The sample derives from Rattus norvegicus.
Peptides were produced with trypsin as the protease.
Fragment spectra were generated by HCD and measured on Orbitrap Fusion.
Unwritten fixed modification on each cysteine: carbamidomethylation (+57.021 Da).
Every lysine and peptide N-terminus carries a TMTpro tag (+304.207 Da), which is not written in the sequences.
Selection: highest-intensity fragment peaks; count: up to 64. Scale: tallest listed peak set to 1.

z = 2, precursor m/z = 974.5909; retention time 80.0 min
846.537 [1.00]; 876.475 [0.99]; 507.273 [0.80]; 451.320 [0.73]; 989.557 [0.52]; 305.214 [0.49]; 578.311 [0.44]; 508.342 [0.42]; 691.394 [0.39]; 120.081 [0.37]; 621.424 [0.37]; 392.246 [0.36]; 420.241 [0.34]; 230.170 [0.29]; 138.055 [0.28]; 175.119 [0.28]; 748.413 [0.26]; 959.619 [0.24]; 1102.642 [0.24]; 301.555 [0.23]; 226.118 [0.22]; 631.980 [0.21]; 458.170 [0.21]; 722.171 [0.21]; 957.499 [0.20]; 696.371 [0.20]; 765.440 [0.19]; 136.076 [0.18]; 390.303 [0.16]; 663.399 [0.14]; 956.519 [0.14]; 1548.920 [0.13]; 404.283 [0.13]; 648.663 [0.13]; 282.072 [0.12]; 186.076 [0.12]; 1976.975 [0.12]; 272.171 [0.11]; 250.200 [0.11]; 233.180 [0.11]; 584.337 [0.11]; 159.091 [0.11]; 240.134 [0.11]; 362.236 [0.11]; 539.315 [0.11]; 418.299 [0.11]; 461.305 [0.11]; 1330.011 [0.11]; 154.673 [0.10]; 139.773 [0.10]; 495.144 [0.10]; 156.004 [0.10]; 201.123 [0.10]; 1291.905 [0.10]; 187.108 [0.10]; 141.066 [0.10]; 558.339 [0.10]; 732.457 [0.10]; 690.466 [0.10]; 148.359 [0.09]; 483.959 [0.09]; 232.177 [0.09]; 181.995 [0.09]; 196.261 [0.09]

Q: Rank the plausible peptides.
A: SDALGQILPQLGK
Confidence in the match: near certain

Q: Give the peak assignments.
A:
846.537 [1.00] y(5); 876.475 [0.99] b(6); 507.273 [0.80] b(2); 451.320 [0.73] y(1); 989.557 [0.52] b(7); 305.214 [0.49] intact tag; 578.311 [0.44] b(3); 508.342 [0.42] y(2); 691.394 [0.39] b(4); 120.081 [0.37] unassigned; 621.424 [0.37] y(3); 392.246 [0.36] b(1); 420.241 [0.34] unassigned; 230.170 [0.29] unassigned; 138.055 [0.28] unassigned; 175.119 [0.28] unassigned; 748.413 [0.26] b(5); 959.619 [0.24] y(6); 1102.642 [0.24] b(8); 301.555 [0.23] unassigned; 226.118 [0.22] internal PQ; 631.980 [0.21] unassigned; 458.170 [0.21] unassigned; 722.171 [0.21] unassigned; 957.499 [0.20] unassigned; 696.371 [0.20] unassigned; 765.440 [0.19] unassigned; 136.076 [0.18] unassigned; 390.303 [0.16] unassigned; 663.399 [0.14] a(4); 956.519 [0.14] unassigned; 1548.920 [0.13] unassigned; 404.283 [0.13] unassigned; 648.663 [0.13] unassigned; 282.072 [0.12] unassigned; 186.076 [0.12] unassigned; 1976.975 [0.12] unassigned; 272.171 [0.11] unassigned; 250.200 [0.11] unassigned; 233.180 [0.11] unassigned; 584.337 [0.11] unassigned; 159.091 [0.11] unassigned; 240.134 [0.11] unassigned; 362.236 [0.11] unassigned; 539.315 [0.11] unassigned; 418.299 [0.11] unassigned; 461.305 [0.11] unassigned; 1330.011 [0.11] unassigned; 154.673 [0.10] unassigned; 139.773 [0.10] unassigned; 495.144 [0.10] unassigned; 156.004 [0.10] unassigned; 201.123 [0.10] unassigned; 1291.905 [0.10] unassigned; 187.108 [0.10] unassigned; 141.066 [0.10] unassigned; 558.339 [0.10] unassigned; 732.457 [0.10] y(4)-NH3; 690.466 [0.10] unassigned; 148.359 [0.09] unassigned; 483.959 [0.09] unassigned; 232.177 [0.09] unassigned; 181.995 [0.09] unassigned; 196.261 [0.09] unassigned

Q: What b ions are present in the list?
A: b1, b2, b3, b4, b5, b6, b7 and b8.